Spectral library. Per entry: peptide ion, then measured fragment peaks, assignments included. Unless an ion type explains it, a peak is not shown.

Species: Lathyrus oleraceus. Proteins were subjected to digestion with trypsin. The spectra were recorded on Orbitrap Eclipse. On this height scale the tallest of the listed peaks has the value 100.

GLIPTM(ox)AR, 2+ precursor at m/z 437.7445
86.096=94 = L/I immonium
143.118=28 = a2
171.113=11 = b2
175.119=9 = y1
264.151=11 = y5-CH4SO 2+
296.150=42 = y5 2+
329.193=4 = y3-CH4SO
393.192=4 = y3
430.242=7 = y4-CH4SO
494.240=14 = y4
527.294=100 = y5-CH4SO
591.292=83 = y5
640.377=6 = y6-CH4SO
704.377=5 = y6
Certainty: almost certain, 99%

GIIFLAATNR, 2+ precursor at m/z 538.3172
86.096=54 = L/I immonium
120.081=15 = F immonium
143.118=37 = a2
171.113=10 = b2
175.119=8 = y1
233.165=28 = int(IF-CO)
261.160=17 = int(IF)
272.135=3 = y2-NH3
284.197=28 = b3
289.162=4 = y2
373.184=3 = y3-NH3
374.244=3 = int(IIF)
390.209=12 = y3
403.271=8 = a4
431.265=12 = b4
461.247=36 = y4
514.275=2 = y5-H2O
515.257=3 = y5-NH3
532.284=96 = y5
628.339=2 = y6-NH3
645.367=82 = y6
775.410=3 = y7-NH3
792.435=100 = y7
905.518=23 = y8
Certainty: almost certain, 99%

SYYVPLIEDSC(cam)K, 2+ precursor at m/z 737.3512
129.102=4 = y1-H2O
136.075=72 = Y immonium
147.113=6 = y1
183.149=8 = int(PL-CO)
211.144=8 = int(PL)
223.108=80 = a2
251.103=49 = b2
307.142=4 = y2
394.176=12 = y3
414.166=75 = b3
481.237=14 = y8 2+
509.202=11 = y4
568.297=7 = int(PLIED)
638.244=14 = y5
751.329=15 = y6
961.465=100 = y8
1060.530=10 = y9
Certainty: almost certain, 99%

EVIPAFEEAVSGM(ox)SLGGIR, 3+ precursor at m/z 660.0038
120.081=36 = F immonium
141.102=15 = int(PA-CO)
169.097=18 = int(PA)
175.119=24 = y1
201.123=57 = a2
211.108=16 = b2-H2O
229.118=46 = b2
277.118=10 = int(FE)
316.166=21 = int(PAF)
345.226=11 = y3
402.247=40 = y4
445.209=41 = int(PAFE)
492.284=28 = b5-H2O
515.333=20 = y5
574.252=40 = int(PAFEE)
602.363=50 = y6
645.290=51 = int(PAFEEA)
742.423=34 = y8-CH4SO
749.397=17 = y7
806.420=43 = y8
829.454=84 = y9-CH4SO
893.452=100 = y9
915.448=12 = b8
928.519=20 = y10-CH4SO
986.492=11 = b9
992.522=30 = y10
999.559=15 = y11-CH4SO
1063.561=16 = y11
Certainty: almost certain, 99%